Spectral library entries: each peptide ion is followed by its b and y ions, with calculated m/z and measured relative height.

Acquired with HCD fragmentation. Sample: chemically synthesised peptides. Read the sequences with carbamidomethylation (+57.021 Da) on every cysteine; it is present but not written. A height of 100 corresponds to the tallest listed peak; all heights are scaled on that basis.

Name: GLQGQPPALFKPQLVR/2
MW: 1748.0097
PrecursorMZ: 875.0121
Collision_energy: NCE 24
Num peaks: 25
171.113 5 b_2
175.119 7 y_1
274.187 1 y_2
299.171 12 b_3
356.193 11 b_4
484.251 19 b_5
581.304 5 b_6
584.864 3 y_10++
612.383 15 y_5
633.390 100 y_11++
697.419 2 y_12++
725.930 7 y_13++
740.478 4 y_6
749.394 2 b_8
789.959 7 y_14++
862.478 4 b_9
887.546 6 y_7
1000.630 2 y_8
1009.547 3 b_10
1137.641 2 b_11
1168.720 12 y_10
1265.773 88 y_11
1393.831 2 y_12
1450.853 4 y_13
1574.905 2 b_15

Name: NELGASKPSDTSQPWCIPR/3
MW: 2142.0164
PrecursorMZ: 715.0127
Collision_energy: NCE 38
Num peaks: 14
175.119 28 y_1
244.093 45 b_2
272.172 25 y_2
357.177 17 b_3
385.256 8 y_3
414.713 10 y_6++
545.286 34 y_4
731.366 31 y_5
828.419 100 y_6
956.477 8 y_7
1144.557 13 y_9
1259.584 5 y_10
1346.616 5 y_11
1443.669 36 y_12

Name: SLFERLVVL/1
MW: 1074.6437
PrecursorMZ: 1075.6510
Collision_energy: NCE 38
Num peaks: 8
201.123 87 b_2
348.192 72 b_3
477.234 27 b_4
599.424 60 y_5
633.336 100 b_5
746.420 30 b_6
845.488 40 b_7
944.556 40 b_8

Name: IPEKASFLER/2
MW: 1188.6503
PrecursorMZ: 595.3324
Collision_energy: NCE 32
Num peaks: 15
175.119 9 y_1
211.144 5 b_2
340.187 3 b_3
417.246 2 y_3
425.743 10 y_7++
468.282 2 b_4
490.264 5 y_8++
538.790 100 y_9++
564.314 3 y_4
651.346 15 y_5
722.383 28 y_6
850.478 20 y_7
979.521 18 y_8
1015.546 1 b_9
1076.573 10 y_9

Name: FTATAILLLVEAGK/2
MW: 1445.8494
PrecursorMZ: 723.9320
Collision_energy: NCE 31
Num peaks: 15
249.123 94 b_2
320.160 14 b_3
421.208 25 b_4
492.245 22 b_5
605.329 26 b_6
616.366 87 y_6
718.413 18 b_7
729.451 98 y_7
831.497 8 b_8
842.535 100 y_8
955.619 88 y_9
1026.656 69 y_10
1127.703 64 y_11
1198.741 88 y_12
1299.788 13 y_13

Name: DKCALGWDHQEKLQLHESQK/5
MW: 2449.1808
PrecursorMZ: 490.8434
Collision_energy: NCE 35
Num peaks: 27
147.113 49 y_1
244.129 12 b_2
275.171 6 y_2
294.644 1 b_5++
314.656 13 y_5++
362.203 22 y_3
371.198 5 y_6++
404.160 36 b_3
435.227 3 y_7++
475.197 100 b_4
491.769 14 y_8++
502.267 33 y_12+++
540.609 30 y_13+++
555.817 6 y_9++
588.281 5 b_5
602.636 12 y_14+++
620.338 5 y_10++
621.643 68 y_15+++
628.305 26 y_5
645.302 5 b_6
659.338 7 y_16+++
684.367 8 y_11++
741.389 14 y_6
752.897 11 y_12++
810.410 9 y_13++
869.448 7 y_7
982.532 3 y_8

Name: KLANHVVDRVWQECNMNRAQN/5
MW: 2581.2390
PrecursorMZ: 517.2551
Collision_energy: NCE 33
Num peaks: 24
133.061 100 y_1
242.186 9 b_2
261.119 4 y_2
282.666 17 b_5++
332.156 2 y_3
332.200 16 b_6++
367.174 2 y_6++
381.735 2 b_7++
427.266 4 b_4
439.248 2 b_8++
440.251 4 b_11+++
482.937 13 b_12+++
488.258 12 y_4
525.951 20 b_13+++
564.325 30 b_5
566.833 5 b_10++
579.295 6 b_14+++
602.300 50 y_5
659.873 17 b_11++
723.902 17 b_12++
733.341 9 y_6
788.423 24 b_13++
868.438 9 b_14++
925.460 5 b_15++

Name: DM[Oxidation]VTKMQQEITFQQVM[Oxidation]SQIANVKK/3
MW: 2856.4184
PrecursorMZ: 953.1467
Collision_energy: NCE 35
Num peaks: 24
147.113 36 y_1
263.070 100 b_2
275.208 39 y_2
362.138 34 b_3
374.276 18 y_3
463.186 28 b_4
488.319 28 y_4
489.723 7 b_8++
517.787 6 y_9++
554.244 31 b_9++
559.356 54 y_5
567.321 7 y_10++
591.281 9 b_5
661.310 19 b_11++
672.440 18 y_6
722.321 18 b_6
800.499 11 y_7
850.380 20 b_7
887.531 35 y_8
978.438 18 b_8
1034.566 27 y_9
1107.481 22 b_9
1133.635 18 y_10
1261.693 11 y_11

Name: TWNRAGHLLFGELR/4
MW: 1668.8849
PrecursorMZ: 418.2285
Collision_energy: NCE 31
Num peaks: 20
175.119 17 y_1
275.137 2 b_7+++
288.134 4 b_2
288.203 44 y_2
311.171 6 y_5++
412.202 62 b_7++
417.246 9 y_3
461.593 5 y_12+++
468.744 23 b_8++
474.267 62 y_4
523.620 8 y_13+++
525.286 5 b_9++
556.814 3 y_10++
558.278 1 b_4
621.336 100 y_5
686.337 10 b_6
691.886 3 y_12++
734.420 31 y_6
823.396 16 b_7
847.504 6 y_7

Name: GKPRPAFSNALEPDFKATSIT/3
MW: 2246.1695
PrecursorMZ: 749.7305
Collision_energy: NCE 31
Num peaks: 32
120.066 27 y_1
186.124 21 b_2
233.150 7 y_2
439.278 7 b_4
478.259 28 b_9++
490.258 39 y_9++
492.266 2 y_5
513.778 100 b_10++
570.320 52 b_11++
607.367 3 b_6
620.361 8 y_6
634.841 62 b_12++
683.367 1 b_13++
740.881 2 b_14++
747.378 16 y_14++
754.436 7 b_7
767.430 13 y_7
814.415 5 b_15++
878.462 3 b_16++
882.457 5 y_8
913.981 3 b_17++
955.511 17 b_9
964.505 4 b_18++
979.509 66 y_9
1008.021 9 b_19++
1026.548 28 b_10
1031.534 6 y_19++
1064.563 4 b_20++
1108.552 14 y_10
1139.632 14 b_11
1221.636 4 y_11
1268.675 33 b_12

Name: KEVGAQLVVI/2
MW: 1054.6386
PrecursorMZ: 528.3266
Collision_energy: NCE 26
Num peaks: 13
132.102 29 y_1
231.170 73 y_2
307.169 5 b_6++
330.239 2 y_3
357.213 3 b_3
363.711 34 b_7++
413.245 46 b_8++
462.779 11 b_9++
485.272 4 b_5
613.330 16 b_6
726.414 49 b_7
825.483 100 b_8
924.551 31 b_9